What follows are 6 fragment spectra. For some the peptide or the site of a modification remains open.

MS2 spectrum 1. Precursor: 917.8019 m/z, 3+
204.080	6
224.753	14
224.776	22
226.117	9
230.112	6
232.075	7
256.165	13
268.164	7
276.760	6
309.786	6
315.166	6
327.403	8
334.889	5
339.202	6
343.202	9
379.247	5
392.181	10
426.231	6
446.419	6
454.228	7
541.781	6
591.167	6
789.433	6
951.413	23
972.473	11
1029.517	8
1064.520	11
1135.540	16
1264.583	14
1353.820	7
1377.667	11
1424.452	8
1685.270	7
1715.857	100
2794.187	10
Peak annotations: y8 at 951.413; y9 at 1064.520; y10 at 1135.540; y11 at 1264.583; y12 at 1377.667; y15 at 1715.857; y17++ at 972.473; b3 at 256.165; b4 at 343.202; b5-H2O at 426.231; internal PQ at 226.117; internal AAS at 230.112; internal LPQ at 339.202; internal YLD at 392.181; internal DLPQ at 454.228
Top hit: IAASTSYLDLPQLLEAIKNAEDSC[Carbamidomethyl]K at M+1
Confidence in the match: good, 90%
Monoisotopic mass: 2749.3844 Da | Protein match: Putative superfamily I DNA and RNA helicase (NVIE_009130, A0A060HHV4) | Protein's organism: Nitrososphaera viennensis | Neutral mass: 2750.384 Da (M+1 peak) | Order not shown by the fragments: I1-A3, T5-L8, D9-L10, P11-L13, K18-K25

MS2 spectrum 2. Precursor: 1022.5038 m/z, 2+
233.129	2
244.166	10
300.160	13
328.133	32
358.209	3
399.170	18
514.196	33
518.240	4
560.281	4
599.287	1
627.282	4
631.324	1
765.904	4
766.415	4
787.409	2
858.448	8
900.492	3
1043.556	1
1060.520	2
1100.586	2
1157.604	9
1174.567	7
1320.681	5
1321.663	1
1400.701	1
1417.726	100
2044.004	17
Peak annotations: y2 at 244.166; y3 at 358.209; y4 at 518.240; y5 at 631.324; y8 at 858.448; y11 at 1100.586; y12 at 1157.604; y13 at 1320.681; y14 at 1417.726; y15++ at 765.904; b3 at 328.133; b4 at 399.170; b5 at 514.196; b6 at 627.282; y14-NH3 at 1400.701; a6 at 599.287; precursor at 2044.004; internal PYGGGK at 560.281
Top hit: C[Pyro-carbamidomethyl]AIADIPYGGGKGGIIC[Carbamidomethyl]NPK
Confidence in the match: fair, 70%
Neutral mass: 2042.993 Da

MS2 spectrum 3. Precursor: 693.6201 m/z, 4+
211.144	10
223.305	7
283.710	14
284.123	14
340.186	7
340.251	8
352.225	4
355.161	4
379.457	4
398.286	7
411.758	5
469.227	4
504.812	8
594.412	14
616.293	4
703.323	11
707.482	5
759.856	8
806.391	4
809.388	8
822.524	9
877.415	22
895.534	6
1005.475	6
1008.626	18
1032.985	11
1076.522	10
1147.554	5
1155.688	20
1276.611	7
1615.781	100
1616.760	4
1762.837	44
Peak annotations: y6 at 806.391; y7 at 877.415; y8 at 1005.475; y9 at 1076.522; y10 at 1147.554; y11 at 1276.611; y12++ at 703.323; y13++ at 759.856; y14 at 1615.781; y15 at 1762.837; b3 at 398.286; b5 at 594.412; b6 at 707.482; b7 at 822.524; b7++ at 411.758; b9 at 1008.626; b9++ at 504.812; b10 at 1155.688; internal PL at 211.144; internal PLE at 340.186; internal PLEE at 469.227
Top hit: RIKPVIDSVFPLEEAAQAQDRMEK at M+1
Confidence in the match: firm, 99%
Monoisotopic mass: 2769.4483 Da | Protein match: Putative alcohol dehydrogenase protein (adh3, A0A060HJ48) | Protein's organism: Nitrososphaera viennensis | Neutral mass: 2770.451 Da (M+1 peak) | Order not shown by the fragments: R1-K3, P4-V5, S8-V9, Q19-K24

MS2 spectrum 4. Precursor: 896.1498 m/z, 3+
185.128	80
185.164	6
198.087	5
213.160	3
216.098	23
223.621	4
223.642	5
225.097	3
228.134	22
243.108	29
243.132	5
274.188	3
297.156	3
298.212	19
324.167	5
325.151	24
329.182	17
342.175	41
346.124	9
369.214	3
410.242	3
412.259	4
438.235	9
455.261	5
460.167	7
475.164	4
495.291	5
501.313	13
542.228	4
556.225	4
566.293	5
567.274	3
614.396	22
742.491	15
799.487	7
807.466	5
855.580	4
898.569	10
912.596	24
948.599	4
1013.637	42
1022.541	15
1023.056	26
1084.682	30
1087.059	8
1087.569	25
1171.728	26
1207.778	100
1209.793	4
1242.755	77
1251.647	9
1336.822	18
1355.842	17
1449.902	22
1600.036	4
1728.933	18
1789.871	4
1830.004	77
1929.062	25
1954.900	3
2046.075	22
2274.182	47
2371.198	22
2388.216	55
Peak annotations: y2 at 274.188; y4 at 501.313; y5 at 614.396; y6 at 742.491; y7 at 855.580; y8 at 912.596; y9 at 1013.637; y10 at 1084.682; y11 at 1171.728; y12 at 1242.755; y13 at 1355.842; y15++ at 807.466; y16 at 1728.933; y17 at 1830.004; y18 at 1929.062; y19++ at 1022.541; y20++ at 1087.059; y21 at 2274.182; y22 at 2388.216; b2 at 185.128; b3 at 298.212; b4 at 412.259; y22-NH3 at 2371.198; b5-H2O at 495.291; internal IV-CO at 185.164; internal NT-H2O at 198.087; internal IV at 213.160; internal NT at 216.098; internal LN at 228.134; internal EI at 243.132; internal LNT at 329.182; internal TED at 346.124; internal NTED at 460.167; internal TDEE at 475.164; y20++ isotope at 1087.569
Top hit: ALLNTEDVTDEEIASATGLKINIVR at M+1
Confidence in the match: firm, 99%
Monoisotopic mass: 2684.4232 Da | Protein match: Transcription factor E (tfe, A0A060HLC0) | Protein's organism: Nitrososphaera viennensis | Neutral mass: 2685.428 Da (M+1 peak) | Order not shown by the fragments: A1-L2, N22-I23, V24-R25

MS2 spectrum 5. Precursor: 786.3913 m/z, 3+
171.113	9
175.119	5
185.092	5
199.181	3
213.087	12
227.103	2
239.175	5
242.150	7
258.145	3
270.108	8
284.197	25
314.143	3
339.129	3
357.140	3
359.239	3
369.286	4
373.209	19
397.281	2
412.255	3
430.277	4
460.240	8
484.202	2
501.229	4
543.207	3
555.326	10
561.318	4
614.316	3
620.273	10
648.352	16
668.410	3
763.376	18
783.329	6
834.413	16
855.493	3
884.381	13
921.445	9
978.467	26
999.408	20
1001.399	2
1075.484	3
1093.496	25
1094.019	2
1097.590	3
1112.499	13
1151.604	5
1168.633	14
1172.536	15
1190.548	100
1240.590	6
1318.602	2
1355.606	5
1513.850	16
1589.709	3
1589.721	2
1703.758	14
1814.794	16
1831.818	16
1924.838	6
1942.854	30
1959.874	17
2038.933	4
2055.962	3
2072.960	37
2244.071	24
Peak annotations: y3 at 373.209; y4 at 460.240; y5 at 620.273; y6 at 783.329; y7 at 884.381; y8 at 999.408; y9 at 1112.499; y10 at 1240.590; y11 at 1355.606; y13 at 1589.721; y14 at 1703.758; y15 at 1831.818; y16 at 1959.874; y17 at 2072.960; b2 at 171.113; b3 at 284.197; b4 at 397.281; y2-H2O at 258.145; y15-NH3 at 1814.794; y16-NH3 at 1942.854; b11-NH3++ at 614.316; a4 at 369.286; internal SP at 185.092; internal PE at 227.103; internal LQ at 242.150; internal GILQ at 412.255
Top hit: IGILQQNSFDKIDTYC[Carbamidomethyl]SPEK at M+1
Confidence in the match: firm, 99%
Monoisotopic mass: 2355.1417 Da | Protein match: A-type ATP synthase subunit A (atpA, A0A060HN08) | Protein's organism: Nitrososphaera viennensis | Neutral mass: 2356.152 Da (M+1 peak) | Order not shown by the fragments: I1-G2, S8-F9, P18-K20

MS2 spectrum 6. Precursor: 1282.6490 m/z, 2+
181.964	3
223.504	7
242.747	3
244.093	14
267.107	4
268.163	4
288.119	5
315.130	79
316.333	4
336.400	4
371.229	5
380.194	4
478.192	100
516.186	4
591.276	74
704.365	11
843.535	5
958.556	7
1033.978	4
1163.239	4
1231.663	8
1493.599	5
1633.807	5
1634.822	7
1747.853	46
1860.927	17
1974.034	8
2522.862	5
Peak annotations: y7 at 843.535; y8 at 958.556; y11 at 1231.663; y14 at 1633.807; y15 at 1747.853; y16 at 1860.927; y17 at 1974.034; b2 at 244.093; b3 at 315.130; b4 at 478.192; b5 at 591.276; b6 at 704.365; y3-H2O at 371.229; y14 isotope at 1634.822
Top hit: [Carbamyl]-AEAYILINC[Carbamidomethyl]ELGSEDNVIKELK
Confidence in the match: tentative, 40%
Neutral mass: 2563.283 Da

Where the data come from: Organism of origin: Nitrososphaera viennensis EN76. Protein digestion was performed with trypsin. The peptides were measured on Q Exactive Plus. Fragment m/z values are singly charged equivalents where a charge could be assigned, and as recorded otherwise.